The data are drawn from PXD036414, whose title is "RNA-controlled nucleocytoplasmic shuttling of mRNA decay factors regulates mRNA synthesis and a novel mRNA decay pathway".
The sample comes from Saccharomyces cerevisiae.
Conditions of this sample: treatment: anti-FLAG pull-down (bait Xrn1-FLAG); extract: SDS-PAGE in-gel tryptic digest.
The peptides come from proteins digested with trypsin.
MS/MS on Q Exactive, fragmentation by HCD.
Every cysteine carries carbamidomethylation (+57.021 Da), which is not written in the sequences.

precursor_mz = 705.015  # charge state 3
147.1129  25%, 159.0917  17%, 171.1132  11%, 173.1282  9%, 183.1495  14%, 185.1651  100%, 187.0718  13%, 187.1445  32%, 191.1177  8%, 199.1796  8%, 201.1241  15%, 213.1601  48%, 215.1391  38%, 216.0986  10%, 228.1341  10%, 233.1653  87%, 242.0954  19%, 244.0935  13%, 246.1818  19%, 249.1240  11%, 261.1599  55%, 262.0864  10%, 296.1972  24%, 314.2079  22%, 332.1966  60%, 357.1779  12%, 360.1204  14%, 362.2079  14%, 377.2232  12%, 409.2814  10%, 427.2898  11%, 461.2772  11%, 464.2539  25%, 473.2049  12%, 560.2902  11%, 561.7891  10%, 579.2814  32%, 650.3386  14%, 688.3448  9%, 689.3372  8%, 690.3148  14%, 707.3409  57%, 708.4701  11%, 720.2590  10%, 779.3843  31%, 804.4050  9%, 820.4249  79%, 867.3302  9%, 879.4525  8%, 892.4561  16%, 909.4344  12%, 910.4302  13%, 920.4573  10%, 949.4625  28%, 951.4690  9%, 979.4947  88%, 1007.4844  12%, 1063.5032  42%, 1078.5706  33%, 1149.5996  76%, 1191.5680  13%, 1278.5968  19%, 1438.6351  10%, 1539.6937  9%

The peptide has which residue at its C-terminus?
K (lysine).

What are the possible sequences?
VITLFTCSQNELQDSMVK, probability 0.99

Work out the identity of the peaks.
147.1129 -> y1, 185.1651 -> a2, 187.1445 -> int. IT-CO, 213.1601 -> b2, 215.1391 -> int. IT, 216.0986 -> int. SQ, 233.1653 -> int. LF-CO, 244.0935 -> int. NE, 246.1818 -> y2, 249.1240 -> int. FT, 261.1599 -> int. LF, 262.0864 -> int. TC, 296.1972 -> b3-H2O, 314.2079 -> b3, 357.1779 -> int. NEL, 362.2079 -> int. TLF, 377.2232 -> y3, 409.2814 -> b4-H2O, 427.2898 -> b4, 464.2539 -> y4, 579.2814 -> y5, 690.3148 -> y6-NH3, 707.3409 -> y6, 820.4249 -> y7, 949.4625 -> y8, 1007.4844 -> y17^2, 1063.5032 -> y9, 1191.5680 -> y10, 1278.5968 -> y11, 1438.6351 -> y12

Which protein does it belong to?
Enhancer of mRNA-decapping protein 3 (EDC3, P39998), residues 370 to 387.

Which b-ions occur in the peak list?
b2, b3 and b4.

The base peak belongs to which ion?
The peak at m/z 185.1651 comes from a2, that is, the first 2 residues (VI), charge 1+, minus CO.

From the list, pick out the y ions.
y1, y2, y3, y4, y5, y6, y7, y8, y9, y10, y11, y12 and y17.